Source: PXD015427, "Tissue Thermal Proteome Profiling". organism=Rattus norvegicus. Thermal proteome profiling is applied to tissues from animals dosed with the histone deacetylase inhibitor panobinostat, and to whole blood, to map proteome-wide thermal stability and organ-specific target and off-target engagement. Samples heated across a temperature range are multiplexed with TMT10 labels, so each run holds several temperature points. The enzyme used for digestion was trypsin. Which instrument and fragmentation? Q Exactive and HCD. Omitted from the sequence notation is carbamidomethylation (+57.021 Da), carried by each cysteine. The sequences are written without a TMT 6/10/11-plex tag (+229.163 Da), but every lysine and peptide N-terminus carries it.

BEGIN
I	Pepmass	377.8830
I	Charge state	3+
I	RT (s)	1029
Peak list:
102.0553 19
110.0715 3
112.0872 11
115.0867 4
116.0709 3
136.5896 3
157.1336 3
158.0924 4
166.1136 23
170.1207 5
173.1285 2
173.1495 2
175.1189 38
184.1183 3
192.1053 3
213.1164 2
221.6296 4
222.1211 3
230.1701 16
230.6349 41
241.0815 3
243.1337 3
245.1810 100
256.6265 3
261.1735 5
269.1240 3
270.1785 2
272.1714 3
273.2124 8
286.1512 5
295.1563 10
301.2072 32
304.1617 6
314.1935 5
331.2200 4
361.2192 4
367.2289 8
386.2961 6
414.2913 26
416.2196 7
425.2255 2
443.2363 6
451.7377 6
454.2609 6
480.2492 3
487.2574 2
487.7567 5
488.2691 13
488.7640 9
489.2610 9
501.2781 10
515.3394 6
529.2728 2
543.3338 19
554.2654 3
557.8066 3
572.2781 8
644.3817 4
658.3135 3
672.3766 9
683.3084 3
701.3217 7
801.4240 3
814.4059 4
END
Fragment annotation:
y1: 175.12
y2: 331.22
y2++: 166.11
y3++: 230.63
y4++: 295.16
y6++: 416.22
b1: 301.21
b2: 414.29
b3: 543.33
b4: 672.38
b5: 801.42
y1-NH3: 158.09
y2-NH3: 314.19
y3-NH3: 443.24
y3-H2O++: 221.63
y3-NH3++: 222.12
y4-NH3: 572.28
y4-H2O++: 286.15
y5-NH3: 701.32
y6-NH3: 814.41
a1: 273.21
a2: 386.30
a3: 515.34
a4: 644.38
int(LE): 243.13
imm E: 102.06
imm R-NH3: 112.09
tag ion: 230.17
Possible sequences:
* ALEEERR, secure, 99%
Theoretical neutral mass: 1130.6247 Da; Matched intensity: 57%; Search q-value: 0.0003; Neutral mass: 1130.627 Da; Residues the ladder does not order: none